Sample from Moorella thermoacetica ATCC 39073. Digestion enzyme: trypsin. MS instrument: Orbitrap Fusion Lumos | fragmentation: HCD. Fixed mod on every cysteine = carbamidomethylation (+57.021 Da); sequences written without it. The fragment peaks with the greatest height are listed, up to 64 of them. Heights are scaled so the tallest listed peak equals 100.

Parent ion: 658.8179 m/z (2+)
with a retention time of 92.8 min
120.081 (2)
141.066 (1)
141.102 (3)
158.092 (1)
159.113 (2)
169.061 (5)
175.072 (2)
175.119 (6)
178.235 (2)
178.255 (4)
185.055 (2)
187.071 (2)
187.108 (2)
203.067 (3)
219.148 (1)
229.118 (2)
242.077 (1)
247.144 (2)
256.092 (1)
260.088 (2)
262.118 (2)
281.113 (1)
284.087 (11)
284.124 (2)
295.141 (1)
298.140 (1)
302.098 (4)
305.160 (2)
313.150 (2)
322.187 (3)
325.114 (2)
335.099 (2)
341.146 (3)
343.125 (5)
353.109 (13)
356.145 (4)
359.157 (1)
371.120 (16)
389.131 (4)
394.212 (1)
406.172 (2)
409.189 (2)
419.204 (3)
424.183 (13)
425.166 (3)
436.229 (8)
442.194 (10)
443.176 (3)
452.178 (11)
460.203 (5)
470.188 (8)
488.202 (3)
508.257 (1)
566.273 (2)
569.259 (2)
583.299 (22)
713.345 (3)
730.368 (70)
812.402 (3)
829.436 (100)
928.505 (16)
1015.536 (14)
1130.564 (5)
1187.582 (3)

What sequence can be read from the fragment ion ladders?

Precursor m/z 658.8179, charge 2+, neutral mass 1315.621 Da.

y ions, from the C-terminus, starting at water plus a proton (19.018):
y1 175.119: +156.101 = R
y2 322.187: +147.068 = F
y3 436.229: +114.042 = N
y4 583.299: +147.070 = F
y5 730.368: +147.069 = F
y6 829.436: +99.068 = V
y7 928.505: +99.069 = V
y8 1015.536: +87.031 = S
y9 1130.564: +115.028 = D
y10 1187.582: +57.018 = G
From the end of the y ladder to the whole peptide (MH+): 129.05 = E

b ladder as read from the N-terminus, with a proton (1.007) as the base:
b ion 187.071: +186.064 = a gap consistent with W, or A + D, or E + G
b ion 302.098: +115.027 = D
b ion 389.131: +87.033 = S
b ion 488.202: +99.071 = V

Spectrum assigned to EGDSVVFFNFR (calc. 1315.620 Da).

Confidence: 99%
Labelled peaks:
m/z 120.081: F immonium
m/z 158.092: y_1-NH3
m/z 159.113: int SV-CO
m/z 169.061: b_2-H2O
m/z 175.072: int DS-CO
m/z 175.119: y_1
m/z 185.055: int DS-H2O
m/z 187.071: b_2
m/z 187.108: int SV
m/z 203.067: int DS
m/z 219.148: int VF-CO
m/z 242.077: int GDS-H2O
m/z 247.144: int VF
m/z 260.088: int GDS
m/z 262.118: int FN
m/z 284.087: b_3-H2O
m/z 302.098: b_3
m/z 305.160: y_2-NH3
m/z 322.187: y_2
m/z 359.157: int GDSV
m/z 371.120: b_4-H2O
m/z 389.131: b_4
m/z 394.212: int VFF
m/z 409.189: int FFN
m/z 419.204: y_3-NH3
m/z 436.229: y_3
m/z 460.203: a_5
m/z 470.188: b_5-H2O
m/z 488.202: b_5
m/z 508.257: int VFFN
m/z 566.273: y_4-NH3
m/z 569.259: b_6-H2O
m/z 583.299: y_4
m/z 713.345: y_5-NH3
m/z 730.368: y_5
m/z 812.402: y_6-NH3
m/z 829.436: y_6
m/z 928.505: y_7
m/z 1015.536: y_8
m/z 1130.564: y_9
m/z 1187.582: y_10